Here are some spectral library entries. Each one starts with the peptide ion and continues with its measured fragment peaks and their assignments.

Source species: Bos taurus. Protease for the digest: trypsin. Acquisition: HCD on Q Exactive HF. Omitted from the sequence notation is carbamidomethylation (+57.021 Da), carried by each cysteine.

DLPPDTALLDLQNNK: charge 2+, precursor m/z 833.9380
mz 110.071 intensity 2 | mz 129.102 intensity 7 y(1)-H2O | mz 130.086 intensity 1 y(1)-NH3 | mz 147.113 intensity 6 y(1) | mz 173.092 intensity 3 int. TA | mz 175.119 intensity 3 | mz 183.113 intensity 2 | mz 183.149 intensity 2 | mz 185.093 intensity 3 int. PD-CO | mz 186.124 intensity 3 |
mz 195.114 intensity 2 int. PP | mz 201.087 intensity 6 | mz 201.123 intensity 21 a(2) | mz 213.087 intensity 5 int. PD | mz 213.162 intensity 2 | mz 214.120 intensity 2 | mz 226.121 intensity 3 | mz 227.496 intensity 3 | mz 229.118 intensity 10 b(2) | mz 242.150 intensity 3 int. LQ |
mz 244.130 intensity 3 y(2)-NH3 | mz 261.156 intensity 12 y(2) | mz 300.155 intensity 3 | mz 310.140 intensity 9 int. PPD | mz 314.136 intensity 3 int. PDT | mz 326.170 intensity 3 b(3) | mz 327.167 intensity 2 | mz 341.146 intensity 3 | mz 358.175 intensity 3 y(3)-NH3 | mz 367.161 intensity 2 |
mz 371.193 intensity 2 | mz 372.226 intensity 5 | mz 375.198 intensity 10 y(3) | mz 376.184 intensity 4 | mz 385.172 intensity 3 int. PDTA | mz 411.187 intensity 6 int. PPDT | mz 438.198 intensity 2 | mz 441.197 intensity 2 | mz 464.215 intensity 2 | mz 470.261 intensity 2 y(8)-H2O++ |
mz 482.224 intensity 7 int. PPDTA | mz 485.249 intensity 2 y(4)-H2O | mz 486.227 intensity 4 y(4)-NH3 | mz 498.254 intensity 4 int. PDTAL | mz 503.257 intensity 4 y(4) | mz 567.311 intensity 3 | mz 595.307 intensity 10 int. PPDTAL | mz 599.308 intensity 2 y(5)-NH3 | mz 611.330 intensity 2 | mz 616.340 intensity 14 y(5) |
mz 639.305 intensity 2 | mz 662.347 intensity 3 y(12)-H2O++ | mz 662.839 intensity 2 y(12)-NH3++ | mz 671.353 intensity 8 y(12)++ | mz 680.390 intensity 2 | mz 702.858 intensity 2 | mz 708.389 intensity 10 | mz 710.341 intensity 2 b(7) | mz 710.873 intensity 4 y(13)-H2O++ | mz 711.366 intensity 12 y(13)-NH3++ |
mz 714.349 intensity 2 | mz 715.335 intensity 3 | mz 719.741 intensity 1 | mz 719.878 intensity 100 y(13)++ | mz 726.363 intensity 4 | mz 731.367 intensity 10 y(6) | mz 787.399 intensity 2 | mz 801.400 intensity 2 | mz 805.411 intensity 3 b(8)-H2O | mz 823.418 intensity 23 b(8) |
mz 844.451 intensity 11 y(7) | mz 908.508 intensity 2 a(9) | mz 936.499 intensity 5 b(9) | mz 953.521 intensity 2 | mz 957.536 intensity 9 y(8) | mz 967.511 intensity 2 | mz 1028.567 intensity 6 y(9) | mz 1030.529 intensity 3 | mz 1046.553 intensity 2 | mz 1064.558 intensity 7 |
mz 1066.545 intensity 2 | mz 1082.563 intensity 2 | mz 1083.526 intensity 3 | mz 1129.620 intensity 6 y(10) | mz 1133.063 intensity 3 | mz 1175.592 intensity 2 | mz 1177.618 intensity 2 | mz 1178.601 intensity 3 | mz 1179.593 intensity 5 | mz 1244.643 intensity 6 y(11) |
mz 1255.581 intensity 2 | mz 1256.576 intensity 2 | mz 1292.643 intensity 2 | mz 1293.642 intensity 3 | mz 1320.635 intensity 6 | mz 1323.697 intensity 2 y(12)-H2O | mz 1324.677 intensity 4 y(12)-NH3 | mz 1341.697 intensity 24 y(12) | mz 1438.753 intensity 6 y(13) | mz 1520.763 intensity 2 b(14)
ID confidence: secure

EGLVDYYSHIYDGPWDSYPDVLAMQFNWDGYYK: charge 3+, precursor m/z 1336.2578
mz 136.076 intensity 29 immonium Y | mz 141.055 intensity 24 | mz 147.113 intensity 15 y(1) | mz 148.532 intensity 13 | mz 155.070 intensity 87 | mz 159.065 intensity 15 | mz 159.091 intensity 16 immonium W | mz 185.092 intensity 11 int. PD-CO | mz 187.071 intensity 29 b(2) | mz 199.098 intensity 10 |
mz 204.088 intensity 12 | mz 213.087 intensity 87 int. PD | mz 227.178 intensity 10 | mz 227.487 intensity 13 | mz 256.145 intensity 12 | mz 284.166 intensity 18 | mz 300.156 intensity 46 b(3) | mz 310.177 intensity 32 y(2) | mz 312.156 intensity 96 int. PDV | mz 353.217 intensity 13 |
mz 397.243 intensity 11 | mz 399.166 intensity 25 int. PWD | mz 425.238 intensity 22 int. PDVL | mz 456.187 intensity 24 int. DGPW | mz 468.188 intensity 10 | mz 468.283 intensity 13 | mz 473.243 intensity 10 y(3) | mz 486.199 intensity 11 int. PWDS | mz 494.297 intensity 20 | mz 496.277 intensity 29 int. PDVLA |
mz 514.249 intensity 12 b(5) | mz 525.212 intensity 12 | mz 530.261 intensity 64 y(4) | mz 531.256 intensity 18 | mz 571.215 intensity 11 | mz 607.380 intensity 14 | mz 627.308 intensity 11 | mz 645.283 intensity 38 y(5) | mz 673.329 intensity 18 | mz 730.357 intensity 22 |
mz 755.373 intensity 13 | mz 756.374 intensity 20 | mz 774.385 intensity 10 | mz 779.332 intensity 20 | mz 793.476 intensity 15 | mz 831.368 intensity 38 y(6) | mz 843.436 intensity 11 | mz 855.449 intensity 12 | mz 912.459 intensity 13 | mz 924.428 intensity 12 |
mz 942.405 intensity 12 | mz 944.491 intensity 13 | mz 945.407 intensity 52 y(7) | mz 990.432 intensity 12 b(17)-H2O++ | mz 990.921 intensity 16 | mz 999.433 intensity 16 b(17)++ | mz 1025.555 intensity 23 | mz 1043.554 intensity 12 | mz 1046.450 intensity 19 b(9)-H2O | mz 1047.468 intensity 12 |
mz 1057.423 intensity 15 | mz 1063.569 intensity 25 | mz 1064.459 intensity 28 b(9) | mz 1071.469 intensity 11 | mz 1092.474 intensity 66 y(8) | mz 1094.495 intensity 13 | mz 1159.538 intensity 14 b(10)-H2O | mz 1166.624 intensity 40 | mz 1177.548 intensity 49 b(10) | mz 1202.547 intensity 15 y(9)-H2O |
mz 1203.526 intensity 26 y(9)-NH3 | mz 1204.510 intensity 18 | mz 1220.538 intensity 55 y(9) | mz 1234.533 intensity 13 | mz 1303.552 intensity 13 | mz 1317.600 intensity 16 | mz 1318.642 intensity 18 | mz 1322.588 intensity 20 b(11)-H2O | mz 1323.612 intensity 12 | mz 1340.618 intensity 37 b(11) |
mz 1351.577 intensity 77 y(10) | mz 1358.735 intensity 10 | mz 1405.610 intensity 10 y(11)-NH3 | mz 1422.616 intensity 100 y(11) | mz 1437.636 intensity 18 b(12)-H2O | mz 1455.651 intensity 53 b(12) | mz 1494.639 intensity 20 b(13)-H2O | mz 1512.650 intensity 36 b(13) | mz 1535.694 intensity 56 y(12) | mz 1581.650 intensity 12 |
mz 1634.780 intensity 11 y(13) | mz 1749.818 intensity 12 y(14) | mz 1829.881 intensity 11 | mz 1846.849 intensity 100 y(15) | mz 1849.796 intensity 14 | mz 1860.939 intensity 11 | mz 1911.852 intensity 13 | mz 1980.876 intensity 12 | mz 2142.928 intensity 10 b(18)-H2O | mz 2160.935 intensity 18 b(18)
ID confidence: secure

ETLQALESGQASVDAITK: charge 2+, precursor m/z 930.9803
mz 110.071 intensity 11 | mz 120.080 intensity 7 | mz 129.101 intensity 11 y(1)-H2O | mz 147.075 intensity 7 | mz 147.112 intensity 12 y(1) | mz 172.108 intensity 10 | mz 175.118 intensity 20 | mz 187.144 intensity 9 | mz 197.130 intensity 10 | mz 200.104 intensity 10 |
mz 213.086 intensity 22 b(2)-H2O | mz 215.140 intensity 10 | mz 231.099 intensity 14 b(2) | mz 242.150 intensity 24 | mz 244.094 intensity 10 | mz 244.167 intensity 12 | mz 248.162 intensity 17 y(2) | mz 262.151 intensity 33 | mz 286.122 intensity 7 | mz 300.154 intensity 10 int. DAI |
mz 303.177 intensity 14 | mz 308.160 intensity 13 | mz 313.185 intensity 17 int. LQA | mz 326.170 intensity 28 b(3)-H2O | mz 327.169 intensity 8 | mz 371.207 intensity 9 | mz 399.205 intensity 11 | mz 432.281 intensity 12 y(4) | mz 454.230 intensity 16 b(4)-H2O | mz 458.228 intensity 11 |
mz 459.225 intensity 7 | mz 486.239 intensity 7 | mz 508.239 intensity 7 | mz 525.268 intensity 19 b(5)-H2O | mz 543.278 intensity 21 b(5) | mz 545.310 intensity 100 | mz 547.310 intensity 19 y(5) | mz 560.279 intensity 9 | mz 629.307 intensity 8 | mz 632.344 intensity 30 |
mz 638.353 intensity 7 b(6)-H2O | mz 650.326 intensity 13 | mz 654.297 intensity 8 | mz 672.305 intensity 20 | mz 733.399 intensity 19 y(7) | mz 737.339 intensity 8 | mz 738.310 intensity 8 | mz 739.324 intensity 9 | mz 740.340 intensity 7 | mz 745.430 intensity 16 |
mz 750.393 intensity 7 y(15)-H2O++ | mz 765.364 intensity 7 | mz 766.867 intensity 10 | mz 767.380 intensity 7 b(7)-H2O | mz 783.376 intensity 14 | mz 785.384 intensity 19 | mz 802.410 intensity 12 | mz 804.448 intensity 16 y(8) | mz 838.379 intensity 9 | mz 840.383 intensity 8 |
mz 872.414 intensity 11 | mz 886.424 intensity 12 | mz 887.406 intensity 8 | mz 909.956 intensity 9 | mz 912.432 intensity 8 b(9)-NH3 | mz 913.440 intensity 20 | mz 921.935 intensity 8 | mz 922.432 intensity 13 | mz 958.452 intensity 9 | mz 970.418 intensity 9 |
mz 971.415 intensity 18 | mz 987.498 intensity 13 | mz 989.523 intensity 34 y(10) | mz 1058.538 intensity 8 y(11)-H2O | mz 1070.479 intensity 12 | mz 1072.515 intensity 7 | mz 1076.552 intensity 52 y(11) | mz 1113.544 intensity 7 | mz 1115.563 intensity 12 | mz 1120.529 intensity 9 |
mz 1122.519 intensity 8 | mz 1123.573 intensity 24 | mz 1144.571 intensity 9 | mz 1187.599 intensity 11 y(12)-H2O | mz 1205.600 intensity 57 y(12) | mz 1206.585 intensity 20 | mz 1231.530 intensity 10 | mz 1232.536 intensity 12 | mz 1244.608 intensity 11 | mz 1251.563 intensity 7 |
mz 1287.535 intensity 23 | mz 1288.536 intensity 50 | mz 1289.531 intensity 68 | mz 1290.560 intensity 18 | mz 1318.685 intensity 39 y(13) | mz 1319.668 intensity 23 | mz 1389.711 intensity 43 y(14) | mz 1402.630 intensity 12 | mz 1515.710 intensity 7 | mz 1516.686 intensity 11
ID confidence: secure

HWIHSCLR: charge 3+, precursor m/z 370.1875
mz 110.069 intensity 23 immonium H | mz 110.080 intensity 2 | mz 111.043 intensity 1 | mz 120.079 intensity 1 | mz 129.100 intensity 3 | mz 130.084 intensity 2 | mz 136.073 intensity 2 | mz 143.118 intensity 3 | mz 147.110 intensity 3 | mz 149.045 intensity 5 |
mz 158.091 intensity 1 y(1)-NH3 | mz 159.090 intensity 2 immonium W | mz 166.060 intensity 1 | mz 167.054 intensity 1 | mz 169.133 intensity 1 | mz 171.112 intensity 1 | mz 173.091 intensity 1 | mz 175.119 intensity 10 y(1) | mz 181.098 intensity 4 | mz 187.144 intensity 9 |
mz 197.129 intensity 1 | mz 199.181 intensity 4 | mz 207.116 intensity 1 | mz 209.092 intensity 4 | mz 215.140 intensity 3 | mz 227.176 intensity 1 | mz 227.495 intensity 1 | mz 231.099 intensity 1 | mz 241.082 intensity 1 | mz 243.136 intensity 2 |
mz 244.166 intensity 3 | mz 248.070 intensity 1 | mz 258.110 intensity 1 | mz 267.000 intensity 32 | mz 268.978 intensity 3 | mz 270.193 intensity 2 y(2)-H2O | mz 272.175 intensity 4 | mz 273.651 intensity 4 | mz 274.121 intensity 1 | mz 281.052 intensity 4 |
mz 282.052 intensity 2 | mz 285.010 intensity 79 | mz 286.010 intensity 1 | mz 288.202 intensity 2 y(2) | mz 290.161 intensity 3 | mz 296.152 intensity 2 a(2) | mz 299.062 intensity 5 | mz 301.168 intensity 1 | mz 307.144 intensity 8 | mz 312.173 intensity 2 |
mz 312.695 intensity 1 | mz 322.161 intensity 5 b(5)-H2O++ | mz 324.146 intensity 3 b(2) | mz 327.660 intensity 2 y(5)-H2O++ | mz 336.668 intensity 3 y(5)++ | mz 339.038 intensity 2 | mz 355.070 intensity 100 | mz 364.186 intensity 2 precursor-H2O+++ | mz 373.081 intensity 1 | mz 413.226 intensity 5 |
mz 414.736 intensity 4 | mz 417.250 intensity 1 | mz 419.223 intensity 3 b(3)-H2O | mz 420.229 intensity 5 | mz 431.240 intensity 1 | mz 437.235 intensity 2 b(3) | mz 440.724 intensity 1 | mz 448.233 intensity 4 y(3) | mz 466.248 intensity 2 | mz 472.252 intensity 5 |
mz 477.742 intensity 1 y(7)-NH3++ | mz 478.250 intensity 1 | mz 512.293 intensity 3 | mz 513.359 intensity 2 | mz 515.255 intensity 1 | mz 533.318 intensity 2 | mz 535.264 intensity 10 y(4) | mz 546.274 intensity 2 | mz 577.299 intensity 1 | mz 601.343 intensity 2 |
mz 612.392 intensity 1 | mz 623.335 intensity 1 | mz 628.357 intensity 2 | mz 629.321 intensity 3 | mz 640.368 intensity 3 | mz 643.313 intensity 9 b(5)-H2O | mz 644.336 intensity 3 | mz 672.338 intensity 2 | mz 769.415 intensity 2
ID confidence: secure

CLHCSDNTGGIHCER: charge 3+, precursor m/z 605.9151
mz 110.072 intensity 42 immonium H | mz 129.066 intensity 7 | mz 129.103 intensity 12 | mz 143.117 intensity 5 | mz 147.113 intensity 5 | mz 155.081 intensity 11 | mz 171.076 intensity 5 | mz 175.119 intensity 14 y(1) | mz 186.088 intensity 4 | mz 197.130 intensity 6 |
mz 200.104 intensity 8 | mz 212.105 intensity 4 | mz 226.157 intensity 4 | mz 227.492 intensity 5 | mz 229.132 intensity 7 | mz 244.168 intensity 5 | mz 246.128 intensity 16 a(2) | mz 249.098 intensity 4 | mz 257.125 intensity 17 | mz 266.126 intensity 4 |
mz 268.168 intensity 7 | mz 298.098 intensity 4 | mz 299.173 intensity 5 | mz 301.130 intensity 14 y(4)++ | mz 325.186 intensity 4 | mz 342.215 intensity 18 | mz 370.208 intensity 4 | mz 372.225 intensity 13 | mz 411.179 intensity 7 b(3) | mz 414.695 intensity 4 y(7)++ |
mz 428.551 intensity 10 | mz 440.225 intensity 4 | mz 442.222 intensity 4 | mz 464.192 intensity 14 y(3) | mz 487.253 intensity 4 | mz 499.262 intensity 4 | mz 508.935 intensity 4 | mz 514.880 intensity 4 y(13)+++ | mz 522.680 intensity 6 | mz 529.259 intensity 3 |
mz 537.688 intensity 7 | mz 541.245 intensity 5 | mz 542.736 intensity 8 | mz 543.265 intensity 8 | mz 557.291 intensity 9 | mz 557.781 intensity 6 | mz 559.684 intensity 4 | mz 565.260 intensity 4 | mz 568.187 intensity 8 | mz 573.278 intensity 8 |
mz 574.272 intensity 8 | mz 583.188 intensity 8 | mz 585.799 intensity 7 | mz 587.762 intensity 4 | mz 588.296 intensity 4 | mz 596.286 intensity 7 | mz 596.789 intensity 10 | mz 597.768 intensity 4 | mz 598.280 intensity 4 | mz 601.251 intensity 26 y(4) |
mz 617.290 intensity 6 | mz 633.314 intensity 6 | mz 642.320 intensity 100 | mz 645.315 intensity 6 | mz 654.325 intensity 8 | mz 669.840 intensity 4 | mz 694.778 intensity 4 y(12)-NH3++ | mz 696.338 intensity 7 y(5)-H2O | mz 698.868 intensity 5 | mz 699.357 intensity 4 |
mz 703.285 intensity 4 y(12)++ | mz 705.341 intensity 6 | mz 714.339 intensity 6 y(5) | mz 723.347 intensity 7 | mz 727.375 intensity 13 | mz 756.375 intensity 4 | mz 757.389 intensity 3 | mz 762.897 intensity 11 | mz 763.409 intensity 9 | mz 770.461 intensity 6 |
mz 771.360 intensity 9 y(6) | mz 771.821 intensity 7 y(13)++ | mz 772.339 intensity 6 | mz 814.403 intensity 10 | mz 819.369 intensity 5 | mz 826.924 intensity 10 | mz 828.378 intensity 14 y(7) | mz 869.438 intensity 4 | mz 872.427 intensity 4 | mz 880.438 intensity 7 |
mz 883.414 intensity 7 | mz 886.419 intensity 4 | mz 886.939 intensity 3 | mz 887.296 intensity 3 | mz 912.425 intensity 7 | mz 929.432 intensity 4 y(8) | mz 1008.477 intensity 4 | mz 1057.500 intensity 5 | mz 1102.414 intensity 5 b(10) | mz 1283.636 intensity 6
ID confidence: secure